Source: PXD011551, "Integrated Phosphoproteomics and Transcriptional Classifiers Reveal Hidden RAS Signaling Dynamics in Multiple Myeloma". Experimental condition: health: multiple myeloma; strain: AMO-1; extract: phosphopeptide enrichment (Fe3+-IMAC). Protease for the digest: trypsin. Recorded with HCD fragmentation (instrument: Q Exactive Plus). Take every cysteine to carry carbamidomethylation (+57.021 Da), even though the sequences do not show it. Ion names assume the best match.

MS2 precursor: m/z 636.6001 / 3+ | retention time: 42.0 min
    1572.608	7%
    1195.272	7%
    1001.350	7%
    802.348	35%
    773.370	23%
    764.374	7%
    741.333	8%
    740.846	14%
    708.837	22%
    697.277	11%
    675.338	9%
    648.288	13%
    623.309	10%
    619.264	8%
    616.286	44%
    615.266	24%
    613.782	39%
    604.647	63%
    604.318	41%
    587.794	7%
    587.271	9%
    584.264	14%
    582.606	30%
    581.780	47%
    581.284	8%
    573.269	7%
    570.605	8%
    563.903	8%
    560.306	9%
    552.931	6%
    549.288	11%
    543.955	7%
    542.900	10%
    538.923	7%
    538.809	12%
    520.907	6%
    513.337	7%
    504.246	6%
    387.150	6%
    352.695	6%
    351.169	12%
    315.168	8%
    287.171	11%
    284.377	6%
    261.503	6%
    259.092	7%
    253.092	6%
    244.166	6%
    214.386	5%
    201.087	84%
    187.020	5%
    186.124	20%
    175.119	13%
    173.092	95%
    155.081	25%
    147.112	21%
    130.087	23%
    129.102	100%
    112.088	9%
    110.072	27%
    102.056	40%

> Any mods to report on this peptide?
Yes, report phosphorylation on S6 and oxidation on M16.

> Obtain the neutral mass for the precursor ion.
Subtract 1.00728 from the m/z and multiply the result by 3: 1906.778 Da.

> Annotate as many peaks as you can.
y1+ +K = 147.11 | y3+ +GM(+15.99) = 351.17 | y7+ = 697.28 | y11++ = 613.78 | b2+ +AE = 201.09 | b4+ +EG = 387.15 | y1-H2O+ = 129.10 | y1-NH3+ = 130.09 | y3-CH4SO+ = 287.17 | y11-CH4SO++ = 581.78 | y12-H3PO4++ = 648.29 | y14-H3PO4++ = 740.85 | b6-H3PO4+ = 584.26 | a2+ = 173.09 | prec-CH4SO+++ = 615.27 | internal EGK = 315.17 | immonium E = 102.06 | immonium R-NH3 = 112.09

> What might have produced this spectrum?
AEEGKS(+79.97)PFRESSGDGM(+15.99)K (98%)

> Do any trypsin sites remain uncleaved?
2, C-terminal to K5 and R9.